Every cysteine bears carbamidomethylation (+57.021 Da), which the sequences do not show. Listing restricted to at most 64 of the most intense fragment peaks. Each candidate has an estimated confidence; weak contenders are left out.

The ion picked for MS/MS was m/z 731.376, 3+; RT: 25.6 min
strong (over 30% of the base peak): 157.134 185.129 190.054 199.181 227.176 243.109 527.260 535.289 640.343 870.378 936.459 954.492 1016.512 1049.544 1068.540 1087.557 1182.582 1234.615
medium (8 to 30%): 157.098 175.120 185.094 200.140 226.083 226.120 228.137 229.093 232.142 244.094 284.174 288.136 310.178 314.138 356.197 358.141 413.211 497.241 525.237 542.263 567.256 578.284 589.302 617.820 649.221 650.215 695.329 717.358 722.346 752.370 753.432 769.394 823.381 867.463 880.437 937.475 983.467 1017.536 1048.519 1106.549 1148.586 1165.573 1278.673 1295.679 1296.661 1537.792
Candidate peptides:
1) IAENNINQLNNSNLLNEHK (prob. 99%)
Share of listed intensity explained: 35%
Bonds covered: 14 of 18
Measured neutral mass: 2191.106 Da
Order not fixed by the main ion series: I1-A2, E3-N5, H18-K19
What each peak is:
284.17  y2 +HK
413.21  y3 +E
527.26  y4 +N
640.34  y5 +L
753.43  y6 +L
867.46  y7 +N
954.49  y8 +S
1068.54  y9 +N
1182.58  y10 +N
1295.68  y11 +L
1537.79  y13 +NQ
185.13  b2 +IA
542.26  b5 +ENN
769.39  b7 +IN
937.48  y8-NH3
1165.57  y10-NH3
525.24  b5-NH3
752.37  b7-NH3
1106.55  b10-H2O
157.13  a2
356.20  INQ internal

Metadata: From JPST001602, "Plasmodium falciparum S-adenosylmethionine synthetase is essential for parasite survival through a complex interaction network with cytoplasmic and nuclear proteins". Digested with trypsin. Which fragmentation method? HCD.